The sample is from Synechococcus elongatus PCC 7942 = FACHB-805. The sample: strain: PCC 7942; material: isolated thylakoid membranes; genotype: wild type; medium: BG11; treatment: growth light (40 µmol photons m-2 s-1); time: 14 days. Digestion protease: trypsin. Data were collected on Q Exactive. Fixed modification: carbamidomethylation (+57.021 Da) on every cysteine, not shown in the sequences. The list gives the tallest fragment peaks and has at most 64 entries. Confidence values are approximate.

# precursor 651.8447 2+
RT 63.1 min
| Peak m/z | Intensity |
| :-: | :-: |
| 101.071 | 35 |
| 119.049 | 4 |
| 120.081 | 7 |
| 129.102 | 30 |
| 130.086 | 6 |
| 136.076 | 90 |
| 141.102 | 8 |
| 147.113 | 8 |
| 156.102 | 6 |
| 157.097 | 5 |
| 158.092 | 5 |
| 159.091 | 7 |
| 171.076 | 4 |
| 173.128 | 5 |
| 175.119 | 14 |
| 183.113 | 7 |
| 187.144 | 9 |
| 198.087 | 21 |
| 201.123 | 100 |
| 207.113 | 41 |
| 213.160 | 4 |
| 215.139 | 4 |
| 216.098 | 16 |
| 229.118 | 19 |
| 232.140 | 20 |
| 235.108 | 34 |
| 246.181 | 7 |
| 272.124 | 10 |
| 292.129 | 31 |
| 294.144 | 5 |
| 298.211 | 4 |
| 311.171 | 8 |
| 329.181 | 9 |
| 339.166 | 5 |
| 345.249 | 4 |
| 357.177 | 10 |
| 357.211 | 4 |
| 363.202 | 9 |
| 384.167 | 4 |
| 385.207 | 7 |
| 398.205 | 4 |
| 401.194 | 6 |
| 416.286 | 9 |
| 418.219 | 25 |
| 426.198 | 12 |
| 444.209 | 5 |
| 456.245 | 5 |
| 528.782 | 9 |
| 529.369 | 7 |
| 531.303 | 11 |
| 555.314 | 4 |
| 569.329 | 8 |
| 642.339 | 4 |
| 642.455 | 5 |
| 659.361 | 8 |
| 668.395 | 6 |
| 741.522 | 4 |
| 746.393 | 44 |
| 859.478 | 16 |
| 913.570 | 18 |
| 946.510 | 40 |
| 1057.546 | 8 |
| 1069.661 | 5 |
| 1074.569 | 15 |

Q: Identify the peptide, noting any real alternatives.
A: DIQSLSQIWGR - near certain

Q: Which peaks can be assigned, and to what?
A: {"imm. Q": 101.071, "y1-NH3+": 158.092, "imm. W": 159.091, "y1+": 175.119, "internal QS-H2O": 198.087, "a2+": 201.123, "internal QS": 216.098, "b2+": 229.118, "y2+": 232.140, "a3+": 329.181, "b3-H2O+": 339.166, "b3+": 357.177, "y3-NH3+": 401.194, "y3+": 418.219, "b4-H2O+": 426.198, "b4+": 444.209, "y9-H2O++": 528.782, "y4+": 531.303, "y5-NH3+": 642.339, "y5+": 659.361, "y6+": 746.393, "y7+": 859.478, "y8+": 946.510, "y9-NH3+": 1057.546, "y9+": 1074.569}
Probably co-isolated: YAGVGDVIIAVVK/2 at m/z 652.39, with y1+ 147.113, b2+ 235.108, y2+ 246.181, b3+ 292.129, y3+ 345.249, y4+ 416.286, y5+ 529.369, y6+ 642.455, y7+ 741.522, y9+ 913.570, y11+ 1069.661